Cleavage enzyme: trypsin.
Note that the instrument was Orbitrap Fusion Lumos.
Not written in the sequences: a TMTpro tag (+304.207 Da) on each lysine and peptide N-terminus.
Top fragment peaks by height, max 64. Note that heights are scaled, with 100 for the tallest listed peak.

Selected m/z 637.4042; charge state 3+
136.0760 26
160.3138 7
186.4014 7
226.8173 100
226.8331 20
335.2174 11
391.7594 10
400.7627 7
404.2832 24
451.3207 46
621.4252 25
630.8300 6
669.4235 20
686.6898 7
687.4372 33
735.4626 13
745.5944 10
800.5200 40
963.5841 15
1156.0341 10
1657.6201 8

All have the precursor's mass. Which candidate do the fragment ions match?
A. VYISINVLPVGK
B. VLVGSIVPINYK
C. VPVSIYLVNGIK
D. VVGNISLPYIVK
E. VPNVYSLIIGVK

VPVSIYLVNGIK, candidate C. Matching b and y ions: 2 for A, 2 for B, 7 for C, 2 for D and 2 for E.

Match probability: 0.99
Explained peaks: 136.0760 = Y immonium | 404.2832 = b1 | 451.3207 = y1 | 621.4252 = y3 | 669.4235 = b4-H2O | 687.4372 = b4 | 735.4626 = y4 | 800.5200 = b5 | 963.5841 = b6